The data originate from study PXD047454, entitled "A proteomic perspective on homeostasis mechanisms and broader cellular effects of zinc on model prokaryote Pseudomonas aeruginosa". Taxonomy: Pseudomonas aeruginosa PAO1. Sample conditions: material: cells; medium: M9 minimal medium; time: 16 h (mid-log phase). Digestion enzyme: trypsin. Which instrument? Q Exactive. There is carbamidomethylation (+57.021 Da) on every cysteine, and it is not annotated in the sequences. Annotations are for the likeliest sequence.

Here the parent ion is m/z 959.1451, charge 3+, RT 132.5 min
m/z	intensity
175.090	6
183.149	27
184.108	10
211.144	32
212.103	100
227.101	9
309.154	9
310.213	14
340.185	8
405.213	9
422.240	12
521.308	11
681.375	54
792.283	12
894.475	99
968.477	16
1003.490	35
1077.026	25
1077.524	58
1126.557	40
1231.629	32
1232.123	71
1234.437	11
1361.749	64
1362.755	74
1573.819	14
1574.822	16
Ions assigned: int PN = 212.103, y8 = 894.475, y12 iso1 = 1362.755, y22²⁺ iso1 = 1232.123, y12 = 1361.749, y19²⁺ iso1 = 1077.524, y12²⁺ = 681.375, y20²⁺ = 1126.557, y18²⁺ = 1003.490, int PI = 211.144, y22²⁺ = 1231.629, int PI-CO = 183.149, y19²⁺ = 1077.026, y14 iso1 = 1574.822, y14 = 1573.819, int PIV = 310.213, int PNPI = 422.240, int PNPIV = 521.308, int PN-CO = 184.108, int PNP = 309.154, int PE = 227.101, int PEI = 340.185, a2 = 175.090
Rank 1: MAPNPIVFACSNPDPEIKPELAHATR
Assignment confidence: 90%
Mods: only the fixed ones; Calculated mass: 2874.4157 Da; Precursor mass error: -0.8 ppm; Intensity explained: 95%; Cleavages seen: 7 of 25; Protein's organism: Pseudomonas aeruginosa; Precursor neutral mass: 2874.413 Da; Order not shown by the fragments: M1-N4, P5-I6, A9-N12, P13-D14, P15-K18, P19-R26